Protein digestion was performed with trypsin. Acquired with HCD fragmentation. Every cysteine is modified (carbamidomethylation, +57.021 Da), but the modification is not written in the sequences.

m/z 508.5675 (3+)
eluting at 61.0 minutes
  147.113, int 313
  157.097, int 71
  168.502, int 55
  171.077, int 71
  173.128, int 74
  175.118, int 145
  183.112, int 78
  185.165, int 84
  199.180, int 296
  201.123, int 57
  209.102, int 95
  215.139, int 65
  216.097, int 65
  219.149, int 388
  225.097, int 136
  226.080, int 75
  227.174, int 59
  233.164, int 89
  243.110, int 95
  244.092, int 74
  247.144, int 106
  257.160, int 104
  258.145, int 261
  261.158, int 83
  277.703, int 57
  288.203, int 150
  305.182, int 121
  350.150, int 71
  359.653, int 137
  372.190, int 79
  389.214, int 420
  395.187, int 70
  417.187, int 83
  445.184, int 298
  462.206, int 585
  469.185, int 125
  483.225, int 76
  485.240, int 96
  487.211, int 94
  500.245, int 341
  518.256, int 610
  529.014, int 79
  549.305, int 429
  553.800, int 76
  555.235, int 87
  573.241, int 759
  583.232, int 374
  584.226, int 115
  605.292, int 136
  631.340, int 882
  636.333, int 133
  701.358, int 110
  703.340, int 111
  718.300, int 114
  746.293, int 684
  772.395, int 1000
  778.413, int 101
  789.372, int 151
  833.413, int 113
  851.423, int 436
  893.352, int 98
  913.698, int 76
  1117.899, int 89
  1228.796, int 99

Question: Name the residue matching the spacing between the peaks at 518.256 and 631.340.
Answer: The interval measures 113.084 and matches leucine or isoleucine (L/I), residue mass 113.084.

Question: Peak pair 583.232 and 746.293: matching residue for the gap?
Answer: Gap 163.061: tyrosine (Y), residue mass 163.063.

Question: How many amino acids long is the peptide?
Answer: 12 residues.

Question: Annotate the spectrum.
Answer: 147.113 = y1, 257.160 = y2-H2O, 258.145 = y2-NH3, 372.190 = y3-NH3, 389.214 = y3, 469.185 = b4, 500.245 = y4-H2O, 518.256 = y4, 555.235 = a5, 583.232 = b5, 631.340 = y5, 718.300 = a6, 746.293 = b6, 778.413 = y6, 893.352 = b7

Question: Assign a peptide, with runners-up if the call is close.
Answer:
1. MEHANYFIENQK [99%]

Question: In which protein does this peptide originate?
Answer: HD family phosphohydrolase (B9G79_11395, A0A1Z3N9H6, Bdellovibrio bacteriovorus), residues 616 to 627 (shared; other genes: 3).

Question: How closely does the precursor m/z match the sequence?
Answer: The calculated value is m/z 508.5698, and the resulting error is -4.5 ppm.

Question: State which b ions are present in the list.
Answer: b4, b5, b6 and b7.

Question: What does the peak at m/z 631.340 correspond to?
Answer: Assignment for m/z 631.340: y5, i.e. the last 5 residues (IENQK), charge 1+.